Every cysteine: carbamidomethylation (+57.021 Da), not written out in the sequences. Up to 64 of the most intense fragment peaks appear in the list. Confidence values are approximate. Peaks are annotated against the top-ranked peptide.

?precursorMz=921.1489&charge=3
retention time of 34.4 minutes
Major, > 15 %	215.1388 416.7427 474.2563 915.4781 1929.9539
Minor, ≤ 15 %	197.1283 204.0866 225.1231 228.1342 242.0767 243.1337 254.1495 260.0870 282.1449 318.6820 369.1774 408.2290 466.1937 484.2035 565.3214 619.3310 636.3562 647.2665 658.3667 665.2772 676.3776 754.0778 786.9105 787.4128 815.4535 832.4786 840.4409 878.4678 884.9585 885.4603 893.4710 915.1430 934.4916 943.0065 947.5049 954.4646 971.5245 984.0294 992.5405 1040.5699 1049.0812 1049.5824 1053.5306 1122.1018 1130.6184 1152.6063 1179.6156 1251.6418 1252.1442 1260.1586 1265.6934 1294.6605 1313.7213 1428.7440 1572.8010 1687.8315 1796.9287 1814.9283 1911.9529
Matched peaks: y4 = 565.3214 | y5 = 636.3562 | y5++ = 318.6820 | y7 = 832.4786 | y7++ = 416.7427 | y8 = 947.5049 | y8++ = 474.2563 | y14 = 1572.8010 | y14++ = 786.9105 | y16++ = 893.4710 | y17++ = 943.0065 | y18++ = 992.5405 | y19++ = 1049.0812 | y20++ = 1130.6184 | y23++ = 1260.1586 | y23+++ = 840.4409 | b2 = 243.1337 | b6 = 665.2772 | b17 = 1814.9283 | b18 = 1929.9539 | y5-NH3 = 619.3310 | y7-NH3 = 815.4535 | y7-NH3++ = 408.2290 | y16-NH3++ = 884.9585 | y17-NH3++ = 934.4916 | y18-NH3++ = 984.0294 | y19-NH3++ = 1040.5699 | y20-NH3++ = 1122.1018 | y21-NH3++ = 1179.6156 | y23-NH3++ = 1251.6418 | b2-H2O = 225.1231 | b3-H2O = 282.1449 | b4-H2O = 369.1774 | b5-H2O = 484.2035 | b6-H2O = 647.2665 | b17-H2O = 1796.9287 | b18-H2O = 1911.9529 | a2 = 215.1388 | precursor-H2O+++ = 915.1430 | precursor-NH3+++ = 915.4781 | int. PV = 197.1283 | int. GSD-H2O = 242.0767 | int. GSD = 260.0870 | int. PVAAYR = 658.3667 | y14++ isotope = 787.4128 | y16-NH3++ isotope = 885.4603 | y19++ isotope = 1049.5824 | y23-NH3++ isotope = 1252.1442
Putative peptide: ELGSDYIVVGRPITQADDPVAAYRR (probable)
PTMs: none
Chemical formula: C121H193N35O39
Calculated mass: 2760.4195 Da
Share of listed intensity explained: 90%
Cleavages seen: 11 of 24
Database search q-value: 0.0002
Organism: Roseburia intestinalis
Precursor neutral mass: 2760.425 Da

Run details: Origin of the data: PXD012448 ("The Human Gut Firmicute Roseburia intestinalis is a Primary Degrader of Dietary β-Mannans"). Sampled organism(s): Roseburia intestinalis L1-82. Recorded for this sample: strain: L1-82; genome: PRJNA30005; medium: YCFA with 0.5% acetylated galactoglucomannan; time: mid-exponential phase. The protein sample was treated with trypsin for digestion. Tandem mass spectra were obtained on Q Exactive by means of HCD fragmentation.